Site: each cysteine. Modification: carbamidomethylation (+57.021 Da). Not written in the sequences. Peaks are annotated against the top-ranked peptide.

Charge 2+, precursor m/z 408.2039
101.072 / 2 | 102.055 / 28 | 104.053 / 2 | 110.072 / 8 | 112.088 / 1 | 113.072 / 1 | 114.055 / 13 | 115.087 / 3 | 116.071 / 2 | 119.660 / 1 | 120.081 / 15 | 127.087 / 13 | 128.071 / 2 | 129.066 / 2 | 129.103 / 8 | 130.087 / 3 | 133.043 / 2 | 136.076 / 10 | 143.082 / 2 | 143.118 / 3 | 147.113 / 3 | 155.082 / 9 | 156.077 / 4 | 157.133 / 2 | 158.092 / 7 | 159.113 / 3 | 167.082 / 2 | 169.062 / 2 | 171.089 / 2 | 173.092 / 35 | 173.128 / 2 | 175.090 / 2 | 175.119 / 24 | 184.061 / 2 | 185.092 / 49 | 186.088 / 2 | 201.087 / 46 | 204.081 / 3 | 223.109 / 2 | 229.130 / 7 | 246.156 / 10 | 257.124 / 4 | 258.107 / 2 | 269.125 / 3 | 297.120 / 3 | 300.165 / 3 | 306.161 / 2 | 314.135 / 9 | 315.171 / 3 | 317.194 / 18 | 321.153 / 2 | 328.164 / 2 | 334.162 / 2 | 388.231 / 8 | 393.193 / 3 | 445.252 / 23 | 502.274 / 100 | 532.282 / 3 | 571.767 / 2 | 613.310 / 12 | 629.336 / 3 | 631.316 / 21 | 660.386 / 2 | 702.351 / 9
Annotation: 175.119 [y1 +R] | 246.156 [y2 +A] | 317.194 [y3 +A] | 388.231 [y4 +A] | 445.252 [y5 +G] | 502.274 [y6 +G] | 631.316 [y7 +E] | 702.351 [y8 +A] | 114.055 [b1 +[Acetyl]-A] | 185.092 [b2 +A] | 314.135 [b3 +E] | 158.092 [y1-17] | 229.130 [y2-17] | 300.165 [y3-17] | 613.310 [y7-18] | 167.082 [b2-18] | 101.072 [internal GA-28] | 115.087 [internal AA-28] | 129.066 [internal GA] | 143.082 [internal AA] | 173.092 [internal AE-28] | 186.088 [internal GGA] | 201.087 [internal AE] | 257.124 [internal GGAA] | 258.107 [internal AEG] | 102.055 [imm. E] | 112.088 [imm. R-17]
Proposed peptides:
#1 [Acetyl]-AAEGGAAAR, 99%
Mods: acetylation on the N-terminus | Formula: C32H54N12O13 | Precursor error: -0.1 ppm | Share of listed intensity explained: 76% | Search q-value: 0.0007 | Protein: Small ribosomal subunit protein uS2 (Os07g0616600, Q8H3I3) | Position in protein: 2-10 | Species: Oryza sativa | Precursor neutral mass: 814.393 Da | Stretches of unproven order: none

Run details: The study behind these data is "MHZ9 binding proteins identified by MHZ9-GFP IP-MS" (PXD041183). The specimen is from Oryza sativa. Sample conditions: material: etiolated seedlings; treatment: ethylene; dose: 10 μL/L; time: 8 h ethylene, 2-day-old seedlings; extract: GFP-Trap immunoprecipitation. Proteins were subjected to digestion with trypsin. The instrument used was Q Exactive.